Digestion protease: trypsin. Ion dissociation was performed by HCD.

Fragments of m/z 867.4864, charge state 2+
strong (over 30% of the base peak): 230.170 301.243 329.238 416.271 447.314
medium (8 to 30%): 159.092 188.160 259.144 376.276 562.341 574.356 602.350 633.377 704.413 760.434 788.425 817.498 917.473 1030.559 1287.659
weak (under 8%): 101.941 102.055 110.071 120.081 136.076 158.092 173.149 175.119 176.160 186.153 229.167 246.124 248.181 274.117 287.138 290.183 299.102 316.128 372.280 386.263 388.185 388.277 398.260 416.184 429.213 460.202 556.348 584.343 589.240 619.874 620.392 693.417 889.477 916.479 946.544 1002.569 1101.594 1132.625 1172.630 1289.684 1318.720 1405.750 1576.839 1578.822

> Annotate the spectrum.
102.06: immonium E | 159.09: immonium W | 230.17: cleaved tag | 246.12: int. SW-CO | 274.12: int. SW | 301.24: a1 | 316.13: int. WE | 329.24: b1 | 376.28: y1 | 388.28: a2 | 398.26: b2-H2O | 416.27: b2 | 429.21: int. WEL | 447.31: y2 | 460.20: int. SWW | 562.34: y3 | 574.36: a3 | 584.34: b3-H2O | 589.24: int. SWWE | 602.35: b3 | 633.38: y4 | 704.41: y5 | 760.43: a4 | 788.43: b4 | 817.50: y6 | 889.48: a5 | 917.47: b5 | 946.54: y7 | 1002.57: a6 | 1030.56: b6 | 1101.59: b7 | 1132.63: y8 | 1172.63: b8 | 1287.66: b9

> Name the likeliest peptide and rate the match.
[+229.1629]-VSWWELAADAK[+229.1629] - secure, 99%

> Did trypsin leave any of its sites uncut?
No.

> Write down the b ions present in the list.
b1, b2, b3, b4, b5, b6, b7, b8 and b9.

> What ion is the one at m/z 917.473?
For m/z 917.473, the assignment is b5: the first 5 residues (VSWWE), charge 1+.

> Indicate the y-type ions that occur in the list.
y1, y2, y3, y4, y5, y6, y7 and y8.